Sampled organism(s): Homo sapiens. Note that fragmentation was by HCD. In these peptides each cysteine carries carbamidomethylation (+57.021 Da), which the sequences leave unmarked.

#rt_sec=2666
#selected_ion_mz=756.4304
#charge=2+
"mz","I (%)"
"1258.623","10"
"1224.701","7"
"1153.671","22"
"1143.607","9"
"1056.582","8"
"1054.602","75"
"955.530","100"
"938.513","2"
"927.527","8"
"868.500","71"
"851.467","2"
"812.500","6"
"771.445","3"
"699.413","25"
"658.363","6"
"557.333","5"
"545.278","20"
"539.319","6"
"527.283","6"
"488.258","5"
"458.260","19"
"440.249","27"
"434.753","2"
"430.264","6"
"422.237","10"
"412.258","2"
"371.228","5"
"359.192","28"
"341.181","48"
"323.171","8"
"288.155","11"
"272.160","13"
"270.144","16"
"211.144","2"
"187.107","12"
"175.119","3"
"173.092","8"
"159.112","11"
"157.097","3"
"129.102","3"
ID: SVTAVVSPLLGGQQR - secure
Modified residues: none
Elemental formula: C65H114N20O21
Precursor error: -0.3 ppm
Bonds covered: 11 of 14
From protein: DNA repair protein RAD51 homolog 4 (RAD51D, O75771)
Position in protein: 207-221
Organism: Homo sapiens
Measured neutral mass: 1510.846 Da
Stretches of unproven order: S1-V2, G12-Q14
Interpreted peaks:
y(9): 955.530
y(10): 1054.602
y(8): 868.500
b(4)-18: 341.181
b(4): 359.192
b(5)-18: 440.249
y(11): 1153.671
y(5): 545.278
b(5): 458.260
b(3)-18: 270.144
internal-VTA: 272.160
b(2): 187.107
b(3): 288.155
a(2): 159.112
internal-TA: 173.092
y(12): 1224.701
y(6): 658.363
b(6)-18: 539.319
a(5): 430.264
b(6): 557.333
internal-VTAV: 371.228
y(4): 488.258
y(7): 771.445
y(1): 175.119
internal-PL: 211.144
y(9)-17: 938.513
y(8)-17: 851.467
y(8)^2: 434.753